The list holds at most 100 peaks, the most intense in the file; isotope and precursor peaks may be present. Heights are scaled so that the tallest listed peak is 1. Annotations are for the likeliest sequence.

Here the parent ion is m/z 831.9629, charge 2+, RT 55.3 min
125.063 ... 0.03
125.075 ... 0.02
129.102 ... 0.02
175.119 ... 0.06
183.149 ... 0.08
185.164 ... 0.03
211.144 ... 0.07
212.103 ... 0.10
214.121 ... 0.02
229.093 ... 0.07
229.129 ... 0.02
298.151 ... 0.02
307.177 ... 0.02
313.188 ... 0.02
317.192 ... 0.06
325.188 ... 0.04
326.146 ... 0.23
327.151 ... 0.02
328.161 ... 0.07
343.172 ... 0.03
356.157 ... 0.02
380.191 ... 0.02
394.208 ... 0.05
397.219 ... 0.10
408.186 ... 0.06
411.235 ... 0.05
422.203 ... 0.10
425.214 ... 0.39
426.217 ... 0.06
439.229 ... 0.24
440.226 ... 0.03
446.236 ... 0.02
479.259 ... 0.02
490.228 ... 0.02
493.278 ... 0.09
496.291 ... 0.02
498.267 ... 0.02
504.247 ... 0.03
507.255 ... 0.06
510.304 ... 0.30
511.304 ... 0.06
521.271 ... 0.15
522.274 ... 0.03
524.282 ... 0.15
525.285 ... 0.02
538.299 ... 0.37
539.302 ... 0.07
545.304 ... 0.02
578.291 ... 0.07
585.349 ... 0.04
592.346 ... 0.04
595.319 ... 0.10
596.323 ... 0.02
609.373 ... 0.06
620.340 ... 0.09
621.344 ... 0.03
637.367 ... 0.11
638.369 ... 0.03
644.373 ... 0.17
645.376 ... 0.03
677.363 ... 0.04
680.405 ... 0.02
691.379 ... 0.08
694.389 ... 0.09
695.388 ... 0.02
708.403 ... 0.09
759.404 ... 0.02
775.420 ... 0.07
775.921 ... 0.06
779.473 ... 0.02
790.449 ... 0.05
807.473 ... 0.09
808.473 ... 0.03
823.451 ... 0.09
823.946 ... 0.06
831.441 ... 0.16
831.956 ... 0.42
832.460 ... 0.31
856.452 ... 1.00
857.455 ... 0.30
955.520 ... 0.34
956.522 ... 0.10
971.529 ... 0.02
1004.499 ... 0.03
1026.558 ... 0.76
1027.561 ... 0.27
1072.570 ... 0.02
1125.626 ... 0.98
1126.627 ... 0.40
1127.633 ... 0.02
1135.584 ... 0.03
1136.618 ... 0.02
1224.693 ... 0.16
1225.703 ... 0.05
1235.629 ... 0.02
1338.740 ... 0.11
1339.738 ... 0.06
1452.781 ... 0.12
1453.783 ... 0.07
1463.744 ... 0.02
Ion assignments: 175.119 = y1 +R, 317.192 = y3 +AA, 446.236 = y4 +E, 545.304 = y5 +V, 644.373 = y6 +V, 759.404 = y7 +D, 856.452 = y8 +P, 955.520 = y9 +V, 1026.558 = y10 +A, 1125.626 = y11 +V, 1224.693 = y12 +V, 1338.740 = y13 +N, 1452.781 = y14 +N, 775.420 = y15^2+ +P, 211.144 = b2 +LP, 325.188 = b3 +N, 439.229 = b4 +N, 538.299 = b5 +V, 637.367 = b6 +V, 708.403 = b7 +A, 807.473 = b8 +V, 229.129 = y2-NH3, 307.177 = b3-H2O, 422.203 = b4-NH3, 521.271 = b5-NH3, 620.340 = b6-NH3, 691.379 = b7-NH3, 790.449 = b8-NH3, 183.149 = a2, 411.235 = a4, 510.304 = a5, 609.373 = a6, 680.405 = a7, 779.473 = a8, 823.451 = prec-NH3^2+, 212.103 = int(PN), 229.093 = int(NN), 313.188 = int(NVV), 326.146 = int(PNN), 328.161 = int(NNV), 425.214 = int(PNNV), 524.282 = int(PNNVV), 595.319 = int(PNNVVA), 327.151 = int(PNN) M+1, 426.217 = int(PNNV) M+1, 511.304 = a5 M+1, 522.274 = b5-NH3 M+1, 525.285 = int(PNNVV) M+1, 539.302 = b5 M+1, 596.323 = int(PNNVVA) M+1, 621.344 = b6-NH3 M+1, 638.369 = b6 M+1, 645.376 = y6 M+1, 775.921 = y15^2+ M+1, 808.473 = b8 M+1, 823.946 = prec-NH3^2+ M+1, 857.455 = y8 M+1, 956.522 = y9 M+1, 1027.561 = y10 M+1, 1126.627 = y11 M+1, 1127.633 = y11 M+2, 1225.703 = y12 M+1, 1339.738 = y13 M+1, 1453.783 = y14 M+1
Putative peptide: LPNNVVAVPDVVEAAR 0.99
PTMs: none | Chemical formula: C73H123N21O23 | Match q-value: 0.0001 | Species: Psylliodes chrysocephalus

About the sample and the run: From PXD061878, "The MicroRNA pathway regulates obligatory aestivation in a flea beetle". The biological source of the sample is Psylliodes chrysocephalus. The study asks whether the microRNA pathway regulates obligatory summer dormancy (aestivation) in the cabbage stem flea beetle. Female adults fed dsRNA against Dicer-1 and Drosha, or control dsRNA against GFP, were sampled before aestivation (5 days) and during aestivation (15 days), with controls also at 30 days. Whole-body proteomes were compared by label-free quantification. Conditions of this sample: material: whole body, adult females (pool of 4). Proteins were proteolysed with trypsin. Instrument and fragmentation method: Q Exactive, HCD.